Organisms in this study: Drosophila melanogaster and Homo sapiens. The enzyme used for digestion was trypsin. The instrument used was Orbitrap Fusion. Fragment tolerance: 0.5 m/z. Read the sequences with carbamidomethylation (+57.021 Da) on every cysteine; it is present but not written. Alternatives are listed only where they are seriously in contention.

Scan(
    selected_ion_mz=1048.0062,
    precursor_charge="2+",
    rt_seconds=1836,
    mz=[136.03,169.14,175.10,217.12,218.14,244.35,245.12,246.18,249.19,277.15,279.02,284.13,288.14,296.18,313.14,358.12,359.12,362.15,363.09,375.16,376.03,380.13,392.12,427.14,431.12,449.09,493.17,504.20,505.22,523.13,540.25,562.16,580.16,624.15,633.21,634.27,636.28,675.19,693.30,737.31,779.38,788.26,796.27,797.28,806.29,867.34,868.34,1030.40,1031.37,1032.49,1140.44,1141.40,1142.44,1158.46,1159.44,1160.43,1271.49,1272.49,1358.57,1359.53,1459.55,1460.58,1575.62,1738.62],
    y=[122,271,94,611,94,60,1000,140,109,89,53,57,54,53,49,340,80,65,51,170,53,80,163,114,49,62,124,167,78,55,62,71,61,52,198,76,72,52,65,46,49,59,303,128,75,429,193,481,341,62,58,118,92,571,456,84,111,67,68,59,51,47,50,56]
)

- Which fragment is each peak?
  175.10 = y1 +R, 288.14 = y2 +L, 375.16 = y3 +S, 504.20 = y4 +E, 633.21 = y5 +E, 796.27 = y6 +Y, 867.34 = y7 +A, 1030.40 = y8 +Y, 1158.46 = y9 +Q, 580.16 = y9^2, 1271.49 = y10 +I, 1358.57 = y11 +S, 1459.55 = y12 +T, 245.12 = b2 +LM, 358.12 = b3 +I, 636.28 = b5 +YD, 737.31 = b6 +T, 1140.44 = y9-H2O, 1141.40 = y9-NH3, 806.29 = b7-H2O, 217.12 = a2, 493.17 = a4, 136.03 = immonium Y, 359.12 = b3 M+1, 376.03 = y3 M+1, 634.27 = y5 M+1, 797.28 = y6 M+1, 868.34 = y7 M+1, 1031.37 = y8 M+1, 1142.44 = y9-NH3 M+1, 1159.44 = y9 M+1, 1272.49 = y10 M+1, 1359.53 = y11 M+1, 1460.58 = y12 M+1

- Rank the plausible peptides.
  {"LMIYDTSIQYAYEESLR": "99%"}

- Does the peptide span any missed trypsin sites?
  None.

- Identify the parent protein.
  Exosome complex component RRP4 (Rrp4-RA, M9THE4, Drosophila melanogaster), residues 275 to 291; it is shared, with other genes numbering 1.

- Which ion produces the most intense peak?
  m/z 245.12 is due to b2, that is, the first 2 residues (LM), charge 1+.

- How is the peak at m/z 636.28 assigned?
  The ion at m/z 636.28 is b5, corresponding to the first 5 residues (LMIYD), charge 1+.